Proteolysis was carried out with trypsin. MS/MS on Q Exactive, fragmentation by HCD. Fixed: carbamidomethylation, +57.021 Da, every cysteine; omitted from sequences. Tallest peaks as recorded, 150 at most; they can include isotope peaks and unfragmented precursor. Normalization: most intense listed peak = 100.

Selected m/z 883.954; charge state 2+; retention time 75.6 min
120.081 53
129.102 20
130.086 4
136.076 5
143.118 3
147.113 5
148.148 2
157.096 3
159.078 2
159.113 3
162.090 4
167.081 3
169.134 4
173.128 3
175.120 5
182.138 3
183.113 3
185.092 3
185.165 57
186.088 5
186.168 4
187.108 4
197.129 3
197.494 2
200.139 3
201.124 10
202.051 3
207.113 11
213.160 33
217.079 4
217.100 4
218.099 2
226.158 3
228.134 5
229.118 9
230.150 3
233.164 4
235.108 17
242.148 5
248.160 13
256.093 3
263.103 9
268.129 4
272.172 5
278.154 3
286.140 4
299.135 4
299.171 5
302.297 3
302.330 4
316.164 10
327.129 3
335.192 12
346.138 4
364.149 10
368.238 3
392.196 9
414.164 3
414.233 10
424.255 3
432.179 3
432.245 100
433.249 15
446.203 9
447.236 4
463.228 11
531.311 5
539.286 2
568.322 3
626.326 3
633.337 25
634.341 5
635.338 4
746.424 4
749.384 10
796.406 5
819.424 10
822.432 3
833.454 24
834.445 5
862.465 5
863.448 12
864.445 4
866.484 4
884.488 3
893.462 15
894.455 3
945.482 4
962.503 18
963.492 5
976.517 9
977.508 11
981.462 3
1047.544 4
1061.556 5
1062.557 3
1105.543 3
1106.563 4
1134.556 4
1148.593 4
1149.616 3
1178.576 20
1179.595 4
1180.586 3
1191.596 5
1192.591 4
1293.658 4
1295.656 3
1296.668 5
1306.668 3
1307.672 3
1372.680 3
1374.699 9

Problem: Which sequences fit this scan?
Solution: VIFDTGSANLW[Dioxidation]VPSTK, probability 0.90

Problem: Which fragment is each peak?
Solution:
| m/z | ion |
|---|---|
| 120.081 | imm(F) |
| 129.102 | y1-H2O+ |
| 130.086 | y1-NH3+ |
| 147.113 | y1+ |
| 185.165 | a2+ |
| 186.168 | a2+ 13C |
| 213.160 | b2+ |
| 230.150 | y2-H2O+ |
| 248.160 | y2+ |
| 268.129 | int. PST-H2O |
| 286.140 | int. PST |
| 299.171 | int. ANL |
| 335.192 | y3+ |
| 346.138 | int. FDT-H2O |
| 364.149 | int. FDT |
| 414.233 | y4-H2O+ |
| 432.245 | y4+ |
| 433.249 | y4+ 13C |
| 446.203 | int. NLW[Dioxidation] |
| 531.311 | y5+ |
| 749.384 | y6+ |
| 862.465 | y7+ |
| 976.517 | y8+ |
| 1047.544 | y9+ |
| 1191.596 | y11+ |
| 1192.591 | y11+ 13C |